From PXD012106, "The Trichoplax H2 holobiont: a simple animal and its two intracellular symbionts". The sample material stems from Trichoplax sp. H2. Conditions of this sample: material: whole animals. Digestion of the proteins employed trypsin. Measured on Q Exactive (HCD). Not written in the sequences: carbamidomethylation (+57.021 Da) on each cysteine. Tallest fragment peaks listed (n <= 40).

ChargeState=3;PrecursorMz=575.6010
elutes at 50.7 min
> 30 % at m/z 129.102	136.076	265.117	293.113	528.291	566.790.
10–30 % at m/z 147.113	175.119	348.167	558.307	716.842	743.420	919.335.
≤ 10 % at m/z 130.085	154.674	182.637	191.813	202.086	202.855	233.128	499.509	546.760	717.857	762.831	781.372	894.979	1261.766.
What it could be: {"YEAGGDPYESKPQQR": "90%"}
Modifications: none | Calculated monoisotopic mass: 1723.7802 Da | Precursor error: +0.6 ppm | Share of listed intensity explained: 64% | Backbone bonds with an ion: 6 of 14 | From protein: SH3 domain-containing protein (TRIADDRAFT_55897, B3RW62) | Residues: 1052-1066 | Residues the ladder does not order: A3-D6, P7-E9, S10-K11, P12-Q14
Marked peaks:
| m/z | ion |
|---|---|
| 136.076 | imm(Y) |
| 265.117 | a(2) |
| 566.790 | y(9)²⁺ |
| 293.113 | b(2) |
| 528.291 | y(4) |
| 716.842 | y(13)²⁺ |
| 743.420 | y(6) |
| 175.119 | y(1) |
| 781.372 | y(14)²⁺ |